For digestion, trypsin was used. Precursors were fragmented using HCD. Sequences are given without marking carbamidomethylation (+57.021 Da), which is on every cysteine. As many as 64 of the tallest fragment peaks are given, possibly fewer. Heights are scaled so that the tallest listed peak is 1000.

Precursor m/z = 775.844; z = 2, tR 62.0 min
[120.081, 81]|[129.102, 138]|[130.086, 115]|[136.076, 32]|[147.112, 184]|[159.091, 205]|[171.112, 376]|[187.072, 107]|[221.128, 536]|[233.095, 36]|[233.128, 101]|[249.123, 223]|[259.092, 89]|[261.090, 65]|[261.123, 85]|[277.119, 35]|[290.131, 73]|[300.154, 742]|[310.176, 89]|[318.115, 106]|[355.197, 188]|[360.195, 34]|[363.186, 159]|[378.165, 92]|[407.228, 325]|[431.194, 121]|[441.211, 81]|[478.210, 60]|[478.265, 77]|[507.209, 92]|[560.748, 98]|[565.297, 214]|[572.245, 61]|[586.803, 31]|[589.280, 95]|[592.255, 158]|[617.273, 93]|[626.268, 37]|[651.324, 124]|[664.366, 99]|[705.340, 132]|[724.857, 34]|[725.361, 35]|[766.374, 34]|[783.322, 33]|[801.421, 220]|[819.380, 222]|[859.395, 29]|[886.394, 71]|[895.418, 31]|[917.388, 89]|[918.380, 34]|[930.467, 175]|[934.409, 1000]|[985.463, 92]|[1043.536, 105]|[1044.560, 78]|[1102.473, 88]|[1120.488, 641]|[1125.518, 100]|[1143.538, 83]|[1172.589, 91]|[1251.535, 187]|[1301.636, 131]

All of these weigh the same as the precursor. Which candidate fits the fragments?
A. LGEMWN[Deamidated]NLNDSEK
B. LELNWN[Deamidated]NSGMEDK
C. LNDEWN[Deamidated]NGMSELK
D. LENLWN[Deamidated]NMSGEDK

Chosen: A (LGEMWN[Deamidated]NLNDSEK). In terms of matched b and y ions, the counts are 15 for A, 1 for B, 1 for C and 1 for D.

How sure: 98%
Ion assignments:
147.112 → y1
363.186 → y3
478.210 → y4
592.255 → y5
705.340 → y6
819.380 → y7
934.409 → y8
1120.488 → y9
560.748 → y9++
1251.535 → y10
626.268 → y10++
171.112 → b2
300.154 → b3
431.194 → b4
617.273 → b5
129.102 → y1-H2O
130.086 → y1-NH3
917.388 → y8-NH3
1102.473 → y9-H2O
589.280 → a5
187.072 → int(GE)
233.095 → int(EM-CO)
261.090 → int(EM)
159.091 → imm W
Apparently also in the isolation window: TFEELEHVSAPYK, 2+, precursor 775.38. Ions: b2 249.123, y2 310.176, b3 378.165, y3 407.228, y4 478.265, b4 507.209, y5 565.297, y6 664.366, y7 801.421, b7 886.394, y8 930.467, b8 985.463, y10 1172.589, y11 1301.636